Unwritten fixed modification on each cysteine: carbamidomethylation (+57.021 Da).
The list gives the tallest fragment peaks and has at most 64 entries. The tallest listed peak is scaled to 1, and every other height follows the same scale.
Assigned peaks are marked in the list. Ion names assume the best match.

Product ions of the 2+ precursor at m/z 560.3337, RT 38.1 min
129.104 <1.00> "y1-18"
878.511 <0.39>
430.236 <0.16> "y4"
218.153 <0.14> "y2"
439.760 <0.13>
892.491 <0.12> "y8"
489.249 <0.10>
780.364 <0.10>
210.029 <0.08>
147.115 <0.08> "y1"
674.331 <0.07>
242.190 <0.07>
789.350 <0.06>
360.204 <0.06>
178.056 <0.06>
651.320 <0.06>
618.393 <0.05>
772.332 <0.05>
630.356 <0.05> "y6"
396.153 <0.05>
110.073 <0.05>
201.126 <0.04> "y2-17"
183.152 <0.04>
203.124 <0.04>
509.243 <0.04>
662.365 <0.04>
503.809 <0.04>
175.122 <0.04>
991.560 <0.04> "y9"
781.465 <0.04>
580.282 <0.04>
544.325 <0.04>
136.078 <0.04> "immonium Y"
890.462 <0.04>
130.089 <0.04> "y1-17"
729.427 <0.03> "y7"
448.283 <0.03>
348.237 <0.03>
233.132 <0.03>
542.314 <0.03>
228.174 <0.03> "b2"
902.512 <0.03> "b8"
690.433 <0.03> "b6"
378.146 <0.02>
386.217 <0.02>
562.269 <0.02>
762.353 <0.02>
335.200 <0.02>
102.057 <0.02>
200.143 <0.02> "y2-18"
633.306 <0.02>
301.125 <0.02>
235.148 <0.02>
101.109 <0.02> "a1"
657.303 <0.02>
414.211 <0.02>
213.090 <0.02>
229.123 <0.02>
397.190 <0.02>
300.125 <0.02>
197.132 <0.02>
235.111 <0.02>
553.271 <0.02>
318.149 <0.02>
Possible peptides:
  KVYVSIPN[+0.9840]AK (very high)
Mods: deamidation on N8 | Molecular formula: C52H86N12O15 | Error: +17.2 ppm | Intensity explained: 45% | Bonds covered: 7 of 9 | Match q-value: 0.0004 | Species: Brochothrix thermosphacta | Precursor neutral mass: 1118.653 Da

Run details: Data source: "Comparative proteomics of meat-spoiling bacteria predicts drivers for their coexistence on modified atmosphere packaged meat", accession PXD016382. Conditions of this sample: material: bacterial cells; medium: meat simulation medium; time: exponential growth phase. Proteolysis: trypsin. Recorded with HCD fragmentation (instrument: Q Exactive HF-X).